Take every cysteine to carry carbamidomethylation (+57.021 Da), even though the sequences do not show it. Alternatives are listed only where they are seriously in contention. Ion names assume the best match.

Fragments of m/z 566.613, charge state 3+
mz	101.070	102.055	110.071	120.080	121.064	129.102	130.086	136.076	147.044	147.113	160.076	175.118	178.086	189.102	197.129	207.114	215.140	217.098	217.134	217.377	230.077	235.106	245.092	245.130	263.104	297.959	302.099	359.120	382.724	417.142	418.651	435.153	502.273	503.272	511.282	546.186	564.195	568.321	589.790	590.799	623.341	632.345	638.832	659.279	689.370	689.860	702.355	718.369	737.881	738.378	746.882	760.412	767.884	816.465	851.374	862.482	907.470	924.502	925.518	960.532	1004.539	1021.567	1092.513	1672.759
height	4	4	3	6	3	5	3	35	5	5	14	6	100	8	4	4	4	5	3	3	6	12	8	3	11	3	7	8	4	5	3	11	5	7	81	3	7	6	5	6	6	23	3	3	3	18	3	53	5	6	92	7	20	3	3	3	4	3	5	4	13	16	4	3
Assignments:
ion	m/z
y1 +R	175.118
y7	924.502
y8 +P	1021.567
y8^2	511.282
y10^2 +EI	632.345
y11^2 +D	689.860
y12^2 +G	718.369
y13^2 +G	746.882
b2 +(ac)-YG	263.104
b4 +GD	435.153
b5 +E	564.195
y6-NH3	760.412
y7-NH3	907.470
y8-NH3	1004.539
y8-H2O^2	502.273
y10-H2O^2	623.341
y13-H2O^2	737.881
y13-NH3^2	738.378
b2-H2O	245.092
b4-H2O	417.142
b5-H2O	546.186
b6-H2O	659.279
a1	178.086
a2	235.106
int(PF-CO)	217.134
int(GGD)	230.077
int(PF)	245.130
int(GDE)	302.099
int(GGDE)	359.120
E immonium	102.055
F immonium	120.080
Y immonium	136.076
Possible identities:
- (ac)-YGGDEIPFSPYRVR (secure)
Modified residues: acetylation on the N-terminus
Formula: C78H112N20O23
Protein match: Filamin-A (FLNA, P21333)
Position in protein: 1622-1635
Organism: Homo sapiens
Residues the ladder does not order: F8-V13

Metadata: Species sampled: Homo sapiens. The digesting enzyme was trypsin. Tandem mass spectra were obtained by HCD.